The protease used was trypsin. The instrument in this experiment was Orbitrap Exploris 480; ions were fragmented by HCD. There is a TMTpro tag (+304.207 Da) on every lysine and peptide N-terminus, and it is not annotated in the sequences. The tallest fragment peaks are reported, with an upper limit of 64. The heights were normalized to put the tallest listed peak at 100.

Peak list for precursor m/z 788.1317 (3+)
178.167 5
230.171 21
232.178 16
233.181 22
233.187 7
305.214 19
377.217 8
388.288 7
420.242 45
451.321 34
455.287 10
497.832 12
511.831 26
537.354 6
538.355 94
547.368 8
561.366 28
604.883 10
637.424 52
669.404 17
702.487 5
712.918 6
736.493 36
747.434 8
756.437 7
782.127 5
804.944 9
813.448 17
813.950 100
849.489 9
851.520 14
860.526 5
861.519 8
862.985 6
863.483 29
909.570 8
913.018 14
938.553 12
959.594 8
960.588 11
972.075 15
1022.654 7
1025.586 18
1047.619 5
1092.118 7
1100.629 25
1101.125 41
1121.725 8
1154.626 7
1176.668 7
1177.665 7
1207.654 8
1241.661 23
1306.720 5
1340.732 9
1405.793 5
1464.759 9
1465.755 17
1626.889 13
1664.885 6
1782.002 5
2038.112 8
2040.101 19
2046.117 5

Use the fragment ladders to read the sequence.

The precursor's neutral mass is 2361.373 Da, given m/z 788.1317 and charge 3+.

y ions: C-terminus first, starting mass water plus a proton (19.018):
y1 451.321: +432.303 = K(+304.21)
y2 538.355: +87.034 = S
y3 637.424: +99.069 = V
y4 736.493: +99.069 = V
y5 851.520: +115.027 = D
y6 938.553: +87.033 = S
y7 1025.586: +87.033 = S
y8 1154.626: +129.040 = E
y9 1241.661: +87.035 = S
y10 1340.732: +99.071 = V
Spacing between the final y ion and MH+: 1021.65 = unidentified residues

The b series goes from the N-terminus, and its starting value is a proton (1.007):
b1 420.242: +419.235 = D with the terminal +304.21
b3 909.570: +489.328 = a mass that would fit G + K(+304.21)
b4 1022.654: +113.084 = L/I
b5 1121.725: +99.071 = V
b 1626.889: +505.164 = unidentified residues

From these steps alone: D[gap 489.328]LVSESSDVVSK. Any L could be I.

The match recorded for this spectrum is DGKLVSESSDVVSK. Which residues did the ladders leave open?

GK[+304.2071] accounts for the 489.328 gap (calc. 489.324).
Peptide mass: 2361.357 Da (calculated).

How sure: confident, 99%
Ions assigned: 305.214 (cleaved tag), 420.242 (b1), 451.321 (y1), 455.287 (b3++), 511.831 (b4++), 538.355 (y2), 561.366 (b5++), 604.883 (b6++), 637.424 (y3), 669.404 (b7++), 702.487 (int(GKLV)), 712.918 (b8++), 736.493 (y4), 747.434 (b9-H2O++), 756.437 (b9++), 782.127 (precursor-H2O+++), 804.944 (b10-H2O++), 813.950 (b10++), 851.520 (y5), 863.483 (b11++), 909.570 (b3), 913.018 (b12++), 938.553 (y6), 972.075 (y13++), 1022.654 (b4), 1025.586 (y7), 1121.725 (b5), 1154.626 (y8), 1241.661 (y9), 1340.732 (y10), 1626.889 (b10)